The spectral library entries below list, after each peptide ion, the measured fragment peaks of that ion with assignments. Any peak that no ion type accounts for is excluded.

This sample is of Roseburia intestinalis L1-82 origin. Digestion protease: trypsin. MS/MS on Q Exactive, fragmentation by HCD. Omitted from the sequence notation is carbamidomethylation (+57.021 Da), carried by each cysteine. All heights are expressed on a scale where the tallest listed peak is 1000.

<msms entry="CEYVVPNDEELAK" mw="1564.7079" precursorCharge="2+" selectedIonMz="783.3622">
<productMz>129.102 130.086 133.043 136.076 147.113 212.103 218.150 235.144 262.085 263.139 265.118 272.070 290.080 293.113 327.130 331.234 359.120 374.120 374.172 392.182 425.149 435.134 453.144 456.172 458.224 460.276 524.218 534.202 552.212 585.215 589.319 651.279 698.299 704.345 818.390 897.431 898.423 915.441 1014.510 1113.579 1276.641</productMz>
<abundance>91 41 141 153 64 52 42 91 370 90 25 48 951 40 135 48 34 26 26 42 90 33 1000 99 28 74 112 37 228 196 55 25 101 29 44 33 30 952 315 135 98</abundance>
<ann>"y1-H2O" "y1-NH3" "a1" "Imm-Y" "y1" "internal-PN" "y2" "internal-YV-CO" "a2" "internal-YV" "internal-EY-CO" "b2-H2O" "b2" "internal-EY" "internal-PND" "y3" "internal-NDE" "internal-DEE" "internal-EYV-H2O" "internal-EYV" "a3" "b3-H2O" "b3" "internal-PNDE" "y8^2+" "y4" "a4" "b4-H2O" "b4" "internal-PNDEE" "y5" "b5" "internal-PNDEEL" "y6" "y7" "y8-H2O" "y8-NH3" "y8" "y9" "y10" "y11"</ann>
</msms>
ID confidence: 0.99

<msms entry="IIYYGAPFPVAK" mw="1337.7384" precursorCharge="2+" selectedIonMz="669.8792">
<productMz>101.071 120.081 129.066 129.102 130.086 136.076 143.118 147.113 169.133 171.113 197.128 199.180 200.139 201.123 217.134 218.150 226.118 227.175 245.128 268.165 299.139 327.134 384.155 390.239 414.271 441.250 512.288 658.391 729.428 786.450 949.514 1112.579</productMz>
<abundance>84 476 51 403 97 1000 94 153 88 49 170 815 47 75 61 141 36 479 101 91 233 68 108 64 444 55 37 290 37 252 164 188</abundance>
<ann>"internal-GA-CO" "Imm-F" "internal-GA" "y1-H2O" "y1-NH3" "Imm-Y" "internal-VA-CO" "y1" "internal-PV-CO" "internal-VA" "internal-PV" "a2" "y2-H2O" "y2-NH3" "internal-PF-CO" "y2" "internal-GAP" "b2" "internal-PF" "internal-PVA" "internal-YY-CO" "internal-YY" "internal-YYG" "b3" "y4" "internal-PFPV" "internal-PFPVA" "y6" "y7" "y8" "y9" "y10"</ann>
</msms>
ID confidence: 0.99

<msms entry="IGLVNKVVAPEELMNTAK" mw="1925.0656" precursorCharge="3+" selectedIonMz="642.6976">
<productMz>143.118 147.113 169.097 171.113 185.165 199.108 201.123 209.092 213.160 214.119 216.098 218.150 227.103 243.145 270.181 284.197 319.197 356.145 398.276 433.240 441.283 469.229 507.750 516.755 564.281 625.403 677.365 706.461 724.471 806.407 823.539 894.579 935.451 1032.503 1103.541 1202.609</productMz>
<abundance>215 424 172 486 435 639 195 141 259 206 211 254 704 456 217 433 193 432 196 396 182 227 149 805 547 263 439 174 467 644 237 331 542 1000 353 303</abundance>
<ann>"a2" "y1" "internal-AP" "b2" "internal-LV-CO" "internal-PE-CO" "y2-NH3" "internal-PE-H2O" "internal-LV" "internal-VN" "internal-NT" "y2" "internal-PE" "internal-NK" "internal-GLV" "b3" "y3" "internal-PEE" "internal-KVVA" "y4" "internal-VNKV" "internal-PEEL" "y9-H2O^2+" "y9^2+" "y5" "b6" "y6" "b7-H2O" "b7" "y7" "b8" "b9" "y8" "y9" "y10" "y11"</ann>
</msms>
ID confidence: 0.99